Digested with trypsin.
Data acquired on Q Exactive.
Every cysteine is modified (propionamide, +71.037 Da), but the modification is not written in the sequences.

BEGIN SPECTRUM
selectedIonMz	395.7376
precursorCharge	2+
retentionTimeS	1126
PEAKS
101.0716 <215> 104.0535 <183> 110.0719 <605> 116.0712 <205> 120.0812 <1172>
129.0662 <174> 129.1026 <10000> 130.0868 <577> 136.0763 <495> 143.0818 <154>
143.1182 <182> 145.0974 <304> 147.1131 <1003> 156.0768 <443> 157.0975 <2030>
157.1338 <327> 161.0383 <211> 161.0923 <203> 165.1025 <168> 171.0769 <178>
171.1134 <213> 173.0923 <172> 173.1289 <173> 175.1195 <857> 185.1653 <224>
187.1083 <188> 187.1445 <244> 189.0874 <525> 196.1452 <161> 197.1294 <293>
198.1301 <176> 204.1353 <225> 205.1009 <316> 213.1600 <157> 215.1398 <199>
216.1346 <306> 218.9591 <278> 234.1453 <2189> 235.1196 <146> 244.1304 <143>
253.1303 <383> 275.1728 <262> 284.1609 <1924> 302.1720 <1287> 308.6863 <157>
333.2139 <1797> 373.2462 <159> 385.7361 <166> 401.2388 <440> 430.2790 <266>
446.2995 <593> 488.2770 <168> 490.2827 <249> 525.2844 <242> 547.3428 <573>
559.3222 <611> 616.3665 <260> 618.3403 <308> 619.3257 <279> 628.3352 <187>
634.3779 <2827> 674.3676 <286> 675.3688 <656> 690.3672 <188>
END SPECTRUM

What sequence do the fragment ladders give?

Neutral mass 789.461 Da (precursor m/z 395.7376, 2+).

Beginning at water plus a proton (19.018), read the y ions from the C-terminus:
y1 147.1131: +128.0953 = K
y2 234.1453: +87.0322 = S
y3 333.2139: +99.0686 = V
y4 446.2995: +113.0856 = L/I
y5 547.3428: +101.0433 = T
y6 634.3779: +87.0351 = S
MH+ minus the last y ion: 156.09 = possibly R, or G + V (order not shown)

The b series goes from the N-terminus, and its starting value is a proton (1.007):
b? 157.0975: +156.0902 = possibly R, or G + V (order not shown)
b? 244.1304: +87.0329 = S

That gives (156.0902 Da)STLVSK; these steps do not settle the rest. Each L may be isoleucine.

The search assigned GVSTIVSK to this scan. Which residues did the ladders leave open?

156.0902 Da is GV, whose residues add up to 156.090.
Whole peptide: calculated 789.460 Da, measured 789.461.

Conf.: very strong
Peak labels: a2 129.1026; y6 634.3779; y2 234.1453; b2 157.0975; internal STI-H2O 284.1609; y3 333.2139; internal STI 302.1720; y1 147.1131; y4 446.2995; y1-NH3 130.0868; y5 547.3428; internal ST 189.0874; internal VSTI 401.2388; a3 216.1346; y6-H2O 616.3665; internal IV-CO 185.1653; internal ST-CO 161.0923; y4-NH3 2+ 215.1398; internal VS 187.1083; internal ST-H2O 171.0769; internal IV 213.1600; y6-H2O 2+ 308.6863; b3 244.1304